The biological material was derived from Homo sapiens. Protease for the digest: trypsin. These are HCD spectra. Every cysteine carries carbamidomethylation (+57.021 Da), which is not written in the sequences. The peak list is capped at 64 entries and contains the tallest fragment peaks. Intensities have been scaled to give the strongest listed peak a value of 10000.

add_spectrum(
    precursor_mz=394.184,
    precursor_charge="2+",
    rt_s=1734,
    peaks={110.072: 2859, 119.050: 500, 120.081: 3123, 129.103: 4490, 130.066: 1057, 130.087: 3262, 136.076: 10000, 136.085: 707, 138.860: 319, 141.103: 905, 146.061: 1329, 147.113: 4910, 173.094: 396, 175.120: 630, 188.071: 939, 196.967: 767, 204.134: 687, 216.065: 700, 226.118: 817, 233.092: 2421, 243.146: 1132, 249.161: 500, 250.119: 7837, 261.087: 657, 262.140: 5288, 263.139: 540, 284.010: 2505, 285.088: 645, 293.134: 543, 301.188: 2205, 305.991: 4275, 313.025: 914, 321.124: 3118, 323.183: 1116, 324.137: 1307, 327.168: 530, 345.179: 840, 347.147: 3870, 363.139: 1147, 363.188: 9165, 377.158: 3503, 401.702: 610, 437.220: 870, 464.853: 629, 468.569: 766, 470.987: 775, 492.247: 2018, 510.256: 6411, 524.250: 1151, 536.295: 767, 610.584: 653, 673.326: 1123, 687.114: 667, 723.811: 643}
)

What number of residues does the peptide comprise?
It contains 6 residues.

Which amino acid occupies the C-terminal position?
That is lysine (K).

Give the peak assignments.
147.113 y1 +K | 262.140 y2 +D | 363.188 y3 +T | 510.256 y4 +F | 673.326 y5 +Y | 129.103 y1-H2O | 130.087 y1-NH3 | 345.179 y3-H2O | 492.247 y4-H2O | 261.087 b2-NH3 | 250.119 a2 | 120.081 F immonium | 136.076 Y immonium

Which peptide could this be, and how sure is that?
* NYFTDK - very strong, 99%

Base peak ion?
m/z 136.076, ion Y immonium, the immonium ion of tyrosine.

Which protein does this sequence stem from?
Desmoglein-2 (DSG2, Q14126), residues 774 to 779.

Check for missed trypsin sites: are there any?
It has none.

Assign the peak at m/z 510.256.
Assignment for m/z 510.256: y4, i.e. the last 4 residues (FTDK), charge 1+.